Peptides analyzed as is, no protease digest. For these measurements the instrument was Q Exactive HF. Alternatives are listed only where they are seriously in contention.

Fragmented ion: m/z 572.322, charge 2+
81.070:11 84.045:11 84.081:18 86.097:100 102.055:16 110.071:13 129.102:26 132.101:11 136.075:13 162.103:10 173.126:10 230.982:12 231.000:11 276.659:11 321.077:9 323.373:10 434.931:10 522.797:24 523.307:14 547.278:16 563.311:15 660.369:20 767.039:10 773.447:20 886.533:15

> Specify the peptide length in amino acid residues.
The peptide has 10 residues.

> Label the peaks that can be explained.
{"L/I immonium": 86.097, "y6": 660.369, "y7": 773.447, "E immonium": 102.055, "y5": 547.278, "y8": 886.533, "precursor-H2O²⁺": 563.311, "y1": 132.101, "E-H2O immonium": 84.045}

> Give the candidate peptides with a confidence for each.
QEIIIRDGSL (almost certain, 99%)

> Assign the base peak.
The peak at m/z 86.097 is L/I immonium: the immonium ion of leucine or isoleucine.

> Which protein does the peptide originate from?
WD repeat and coiled-coil-containing protein (WDCP, Q9H6R7), residues 668 to 677.